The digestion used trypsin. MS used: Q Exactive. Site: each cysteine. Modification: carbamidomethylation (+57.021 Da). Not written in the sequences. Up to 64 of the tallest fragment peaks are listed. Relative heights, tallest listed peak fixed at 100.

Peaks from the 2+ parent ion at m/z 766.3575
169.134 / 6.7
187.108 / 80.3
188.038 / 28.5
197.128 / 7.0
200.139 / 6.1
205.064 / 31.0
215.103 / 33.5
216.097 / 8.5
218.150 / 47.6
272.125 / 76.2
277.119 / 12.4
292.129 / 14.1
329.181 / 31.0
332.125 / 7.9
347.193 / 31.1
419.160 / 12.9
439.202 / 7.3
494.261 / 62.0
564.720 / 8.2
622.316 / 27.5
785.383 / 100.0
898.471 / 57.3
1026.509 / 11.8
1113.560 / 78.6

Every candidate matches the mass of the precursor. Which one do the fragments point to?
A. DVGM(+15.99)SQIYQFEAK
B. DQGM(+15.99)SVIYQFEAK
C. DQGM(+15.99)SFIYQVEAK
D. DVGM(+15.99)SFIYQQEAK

A fits best. b and y ions matched in the spectrum: 10 for A, 6 for B, 2 for C and 7 for D.

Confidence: 99%
Annotation: {"187.108": "a2", "200.139": "y2-H2O", "205.064": "int(GM(+15.99))", "215.103": "b2", "216.097": "int(SQ)", "218.150": "y2", "272.125": "b3", "277.119": "int(FE)", "292.129": "int(YQ)", "329.181": "y3-H2O", "347.193": "y3", "419.160": "b4", "494.261": "y4", "622.316": "y5", "785.383": "y6", "898.471": "y7", "1113.560": "y9"}